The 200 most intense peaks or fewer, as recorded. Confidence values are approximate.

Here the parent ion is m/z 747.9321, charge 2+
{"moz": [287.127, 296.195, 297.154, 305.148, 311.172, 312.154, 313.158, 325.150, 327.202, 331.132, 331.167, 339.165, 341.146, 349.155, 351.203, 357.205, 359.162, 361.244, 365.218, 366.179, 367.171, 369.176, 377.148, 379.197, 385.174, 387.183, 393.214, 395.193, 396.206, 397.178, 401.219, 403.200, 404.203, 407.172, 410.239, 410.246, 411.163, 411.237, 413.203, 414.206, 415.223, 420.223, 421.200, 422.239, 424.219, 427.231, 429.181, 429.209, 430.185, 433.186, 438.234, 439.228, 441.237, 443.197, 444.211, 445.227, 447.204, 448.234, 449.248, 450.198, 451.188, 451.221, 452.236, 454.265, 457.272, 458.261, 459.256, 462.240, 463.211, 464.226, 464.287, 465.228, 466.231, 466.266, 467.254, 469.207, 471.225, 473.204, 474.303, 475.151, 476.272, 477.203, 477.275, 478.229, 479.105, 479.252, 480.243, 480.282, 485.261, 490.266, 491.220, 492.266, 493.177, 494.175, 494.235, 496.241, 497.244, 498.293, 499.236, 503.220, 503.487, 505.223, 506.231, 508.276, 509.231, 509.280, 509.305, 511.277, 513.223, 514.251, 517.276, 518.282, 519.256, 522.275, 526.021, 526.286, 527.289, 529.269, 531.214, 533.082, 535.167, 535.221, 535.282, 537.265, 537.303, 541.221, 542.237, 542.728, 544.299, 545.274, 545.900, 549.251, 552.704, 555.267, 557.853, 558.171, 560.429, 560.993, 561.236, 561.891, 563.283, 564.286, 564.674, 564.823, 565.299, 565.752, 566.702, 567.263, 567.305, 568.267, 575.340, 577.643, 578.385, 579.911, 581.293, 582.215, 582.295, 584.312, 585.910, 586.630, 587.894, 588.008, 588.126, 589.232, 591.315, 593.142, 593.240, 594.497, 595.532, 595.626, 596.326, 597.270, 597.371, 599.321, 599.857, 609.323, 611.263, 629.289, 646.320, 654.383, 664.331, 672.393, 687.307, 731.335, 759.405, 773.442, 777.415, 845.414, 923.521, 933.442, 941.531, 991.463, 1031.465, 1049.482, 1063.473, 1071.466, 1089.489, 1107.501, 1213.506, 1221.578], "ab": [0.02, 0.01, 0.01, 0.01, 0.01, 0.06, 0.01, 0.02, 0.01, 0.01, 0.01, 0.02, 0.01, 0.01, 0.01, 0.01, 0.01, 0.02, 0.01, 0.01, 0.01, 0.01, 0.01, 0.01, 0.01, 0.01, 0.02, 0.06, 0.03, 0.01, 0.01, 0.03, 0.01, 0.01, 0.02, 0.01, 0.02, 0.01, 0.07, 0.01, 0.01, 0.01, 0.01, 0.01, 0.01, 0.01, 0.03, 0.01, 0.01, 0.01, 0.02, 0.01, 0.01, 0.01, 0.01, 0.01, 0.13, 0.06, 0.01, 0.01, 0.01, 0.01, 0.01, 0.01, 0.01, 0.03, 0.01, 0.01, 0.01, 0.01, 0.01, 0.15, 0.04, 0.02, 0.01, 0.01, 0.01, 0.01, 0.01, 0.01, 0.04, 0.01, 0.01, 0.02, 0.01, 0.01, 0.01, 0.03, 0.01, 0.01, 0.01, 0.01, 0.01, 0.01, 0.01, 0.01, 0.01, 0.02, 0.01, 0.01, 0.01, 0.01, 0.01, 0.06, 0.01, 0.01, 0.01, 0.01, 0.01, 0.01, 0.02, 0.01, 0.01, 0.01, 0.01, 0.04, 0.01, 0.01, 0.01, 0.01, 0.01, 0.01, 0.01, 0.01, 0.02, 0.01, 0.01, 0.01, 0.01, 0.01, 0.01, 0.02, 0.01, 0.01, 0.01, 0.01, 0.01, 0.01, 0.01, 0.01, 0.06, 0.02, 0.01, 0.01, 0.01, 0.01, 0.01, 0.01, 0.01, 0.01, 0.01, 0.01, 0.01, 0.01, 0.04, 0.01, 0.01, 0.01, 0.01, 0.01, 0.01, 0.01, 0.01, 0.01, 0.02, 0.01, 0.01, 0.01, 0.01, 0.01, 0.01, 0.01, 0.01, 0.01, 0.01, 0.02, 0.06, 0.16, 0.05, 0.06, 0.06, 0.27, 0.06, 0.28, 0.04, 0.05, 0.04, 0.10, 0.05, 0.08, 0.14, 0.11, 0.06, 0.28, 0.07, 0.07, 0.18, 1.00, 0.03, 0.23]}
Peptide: AGVVLNPATPVDTIK (confidence 0.90)
Modified residues: none | Calculated monoisotopic mass: 1493.8453 Da | Error: +2.9 ppm | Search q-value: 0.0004 | Organism: Clostridioides difficile | Precursor neutral mass: 1493.850 Da
Peak annotations:
y3: 361.24
y4: 476.27
y5: 575.34
y6: 672.39
y7: 773.44
y9: 941.53
b4: 327.20
y4-H2O: 458.26
y6-H2O: 654.38
y9-H2O: 923.52
b6-NH3: 537.30
y4+i: 477.28

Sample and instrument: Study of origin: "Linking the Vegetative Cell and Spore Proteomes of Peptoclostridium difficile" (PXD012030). Sample source (organism): Clostridioides difficile 630. Bead-beating lysis, reduction/alkylation, Lys-C/trypsin digestion, C18 desalting, ZIC-HILIC fractionation into 10 fractions; nanoLC C18 (120 min gradient) on Apex Ultra 7 T FT-ICR, data-dependent MS/MS; 15N metabolic labelling of vegetative cells. Sample conditions: strain: 630; method: 15N metabolic labelling; ZIC-HILIC fractionation; nanoLC FT-ICR MS/MS. Proteins were subjected to digestion with trypsin.